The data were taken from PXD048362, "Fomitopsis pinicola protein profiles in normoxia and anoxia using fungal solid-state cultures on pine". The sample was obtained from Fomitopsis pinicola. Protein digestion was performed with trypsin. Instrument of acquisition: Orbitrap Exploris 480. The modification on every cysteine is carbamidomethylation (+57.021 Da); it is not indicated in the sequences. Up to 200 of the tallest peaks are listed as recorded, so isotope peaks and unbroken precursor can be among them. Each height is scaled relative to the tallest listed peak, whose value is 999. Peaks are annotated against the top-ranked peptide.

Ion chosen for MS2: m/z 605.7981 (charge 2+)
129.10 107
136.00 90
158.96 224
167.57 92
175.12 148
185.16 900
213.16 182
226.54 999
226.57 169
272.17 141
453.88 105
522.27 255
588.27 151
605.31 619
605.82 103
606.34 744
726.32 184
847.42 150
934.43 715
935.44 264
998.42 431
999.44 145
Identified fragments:
- 175.12: y(1)
- 185.16: a(2)
- 213.16: b(2)
- 522.27: y(4)
- 726.32: y(6)
- 934.43: y(9)-CH4SO
- 935.44: y(9)-CH4SO M+1
Candidate sequences:
* VISGQGM[+15.9949]PSYR | probable
Mods: oxidation on M7 | Elemental formula: C51H83N15O17S | Calculated monoisotopic mass: 1209.5812 Da | Precursor error: +0.4 ppm | Matched intensity: 38% | Backbone bonds with an ion: 4 of 10